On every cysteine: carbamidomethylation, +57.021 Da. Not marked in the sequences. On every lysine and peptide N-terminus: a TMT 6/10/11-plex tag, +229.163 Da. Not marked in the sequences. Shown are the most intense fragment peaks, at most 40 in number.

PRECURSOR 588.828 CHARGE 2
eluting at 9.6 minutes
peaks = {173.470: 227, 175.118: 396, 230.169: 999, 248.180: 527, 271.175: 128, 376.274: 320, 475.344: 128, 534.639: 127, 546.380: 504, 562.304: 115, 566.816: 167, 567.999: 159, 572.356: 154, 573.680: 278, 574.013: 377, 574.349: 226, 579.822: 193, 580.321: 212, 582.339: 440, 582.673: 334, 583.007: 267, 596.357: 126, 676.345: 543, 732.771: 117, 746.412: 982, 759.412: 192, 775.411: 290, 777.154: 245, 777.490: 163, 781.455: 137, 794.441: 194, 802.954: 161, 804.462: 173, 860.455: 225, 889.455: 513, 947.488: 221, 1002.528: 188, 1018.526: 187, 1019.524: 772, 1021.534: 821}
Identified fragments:
y(1) 175.118
cleaved tag 230.169
y(2)-NH3 271.175
b(4) 562.304
p-H2O++ 579.822
p-NH3++ 580.321
b(5) 676.345
y(7) 759.412
b(6) 775.411
y(8) 860.455
b(7) 889.455
Possible peptides:
#1 STSGNVNLR (99%)
Modified residues: only the fixed ones
Elemental formula: C45[13C]4H86N15[15N]O17
Calculated mass: 1175.6461 Da
Explained intensity: 30%
Backbone bonds with an ion: 7 of 8
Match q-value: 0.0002
From protein: Brix domain-containing protein (CTHT_0035970, G0S732)
Taxon: Chaetomium thermophilum
Observed mass: 1175.641 Da
Stretches of unproven order: S3-G4

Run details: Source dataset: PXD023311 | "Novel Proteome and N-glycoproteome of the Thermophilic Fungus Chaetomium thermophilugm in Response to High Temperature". The specimen is from Thermochaetoides thermophila. The sample: strain: CGMCC 3.17990; material: mycelium; medium: CCM medium; time: 3 days growth; temperature: 30, 50 and 55 °C mixed in one TMT set; fraction: 9. The digesting enzyme was trypsin. Tandem mass spectra were obtained on Q Exactive Plus by means of HCD fragmentation.